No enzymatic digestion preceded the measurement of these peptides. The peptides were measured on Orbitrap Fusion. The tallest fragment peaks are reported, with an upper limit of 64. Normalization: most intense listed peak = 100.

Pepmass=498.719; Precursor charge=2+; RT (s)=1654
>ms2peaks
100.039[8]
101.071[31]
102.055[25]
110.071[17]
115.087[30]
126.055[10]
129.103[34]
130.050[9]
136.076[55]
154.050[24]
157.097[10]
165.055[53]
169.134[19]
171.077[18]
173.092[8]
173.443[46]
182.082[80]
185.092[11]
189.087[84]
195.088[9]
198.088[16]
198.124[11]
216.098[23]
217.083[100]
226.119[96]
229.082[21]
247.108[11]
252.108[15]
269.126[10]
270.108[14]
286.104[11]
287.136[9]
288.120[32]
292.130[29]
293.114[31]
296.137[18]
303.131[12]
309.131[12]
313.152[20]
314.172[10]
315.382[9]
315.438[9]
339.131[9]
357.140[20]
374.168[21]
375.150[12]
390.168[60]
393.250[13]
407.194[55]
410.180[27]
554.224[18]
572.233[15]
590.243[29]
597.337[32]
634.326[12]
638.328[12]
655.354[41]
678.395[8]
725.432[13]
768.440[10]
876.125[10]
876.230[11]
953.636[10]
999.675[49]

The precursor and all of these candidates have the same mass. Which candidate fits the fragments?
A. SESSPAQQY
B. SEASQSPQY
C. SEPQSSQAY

Option: B; peptide: SEASQSPQY.

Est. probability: 99%
Peak assignments: b2 at 217.083, a2 at 189.087, y1 at 182.082, y3-NH3 at 390.168, Y immonium at 136.076, y3 at 407.194, b3 at 288.120, Q immonium at 101.071, y2-NH3 at 293.114, b6 at 590.243, y2-H2O at 292.130, E immonium at 102.055, int. ASQS at 374.168, int. QSP at 313.152, b4-H2O at 357.140, b6-H2O at 572.233, b3-H2O at 270.108, int. SQS at 303.131, b4 at 375.150, int. ASQ-H2O at 269.126, int. ASQ at 287.136